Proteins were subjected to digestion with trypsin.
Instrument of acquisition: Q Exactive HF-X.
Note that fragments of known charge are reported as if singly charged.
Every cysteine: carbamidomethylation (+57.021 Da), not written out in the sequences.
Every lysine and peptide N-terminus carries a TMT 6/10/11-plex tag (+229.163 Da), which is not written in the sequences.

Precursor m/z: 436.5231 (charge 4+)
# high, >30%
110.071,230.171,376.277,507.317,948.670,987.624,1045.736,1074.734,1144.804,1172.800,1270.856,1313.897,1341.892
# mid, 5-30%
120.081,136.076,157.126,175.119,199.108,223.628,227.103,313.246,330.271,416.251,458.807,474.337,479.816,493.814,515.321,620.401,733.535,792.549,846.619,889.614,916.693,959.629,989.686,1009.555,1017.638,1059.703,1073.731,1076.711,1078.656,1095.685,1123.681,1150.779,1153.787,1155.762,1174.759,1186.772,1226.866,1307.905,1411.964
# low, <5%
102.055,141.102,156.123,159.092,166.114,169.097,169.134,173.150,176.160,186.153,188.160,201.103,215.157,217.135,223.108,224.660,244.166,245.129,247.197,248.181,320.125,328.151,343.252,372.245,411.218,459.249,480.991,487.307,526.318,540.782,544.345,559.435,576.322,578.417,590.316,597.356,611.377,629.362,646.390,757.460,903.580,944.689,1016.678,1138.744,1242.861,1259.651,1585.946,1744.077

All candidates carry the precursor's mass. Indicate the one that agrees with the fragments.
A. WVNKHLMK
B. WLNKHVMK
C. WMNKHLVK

WVNKHLMK, option A. b and y ions matched to peaks: 10 for A, 3 for B and 2 for C.

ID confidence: 0.99
Ion assignments:
m/z 110.071: imm. H
m/z 159.092: imm. W
m/z 230.171: intact tag
m/z 372.245: y5³⁺
m/z 376.277: y1
m/z 416.251: b1
m/z 493.814: b4²⁺
m/z 507.317: y2
m/z 515.321: b2
m/z 620.401: y3
m/z 629.362: b3
m/z 757.460: y4
m/z 1095.685: a5
m/z 1123.681: b5